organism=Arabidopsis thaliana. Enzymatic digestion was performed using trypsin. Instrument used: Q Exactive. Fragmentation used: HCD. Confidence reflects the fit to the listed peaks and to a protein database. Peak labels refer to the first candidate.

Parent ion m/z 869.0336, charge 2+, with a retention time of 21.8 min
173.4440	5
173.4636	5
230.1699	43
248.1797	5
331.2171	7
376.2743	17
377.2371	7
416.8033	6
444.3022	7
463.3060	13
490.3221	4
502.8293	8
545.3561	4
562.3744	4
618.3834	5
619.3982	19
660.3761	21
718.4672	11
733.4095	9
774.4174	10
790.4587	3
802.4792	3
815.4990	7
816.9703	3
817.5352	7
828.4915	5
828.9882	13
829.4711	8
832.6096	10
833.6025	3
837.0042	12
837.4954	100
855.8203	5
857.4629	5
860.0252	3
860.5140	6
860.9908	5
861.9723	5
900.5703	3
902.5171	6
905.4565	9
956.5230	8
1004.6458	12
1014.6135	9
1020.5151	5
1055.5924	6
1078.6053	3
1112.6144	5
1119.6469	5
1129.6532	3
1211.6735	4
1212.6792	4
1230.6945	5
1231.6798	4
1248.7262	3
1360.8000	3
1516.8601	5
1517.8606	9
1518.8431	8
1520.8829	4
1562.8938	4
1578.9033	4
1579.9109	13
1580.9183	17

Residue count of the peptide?
The peptide is 9 residues long.

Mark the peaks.
mz,ion
376.2743,y1
832.6096,y3
1004.6458,y5
502.8293,y5²⁺
1360.8000,y8
377.2371,b1
490.3221,b2
618.3834,b3
733.4095,b4
905.4565,b6
1230.6945,y7-NH3
860.0252,p-H2O²⁺
860.5140,p-NH3²⁺
230.1699,tag ion

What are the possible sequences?
[+229.1629]-FLQDGDK[+229.1629]VK[+229.1629] - fairly high, 90%
Another precursor seems to contribute: [+229.1629]-TLTDNM[+15.9949]VVGVSK[+229.1629] (2+), giving b2 444.3022, y2 463.3060, y3 562.3744, y4 619.3982, b4 660.3761, y5 718.4672, b5 774.4174, y6 817.5352, y8 1078.6053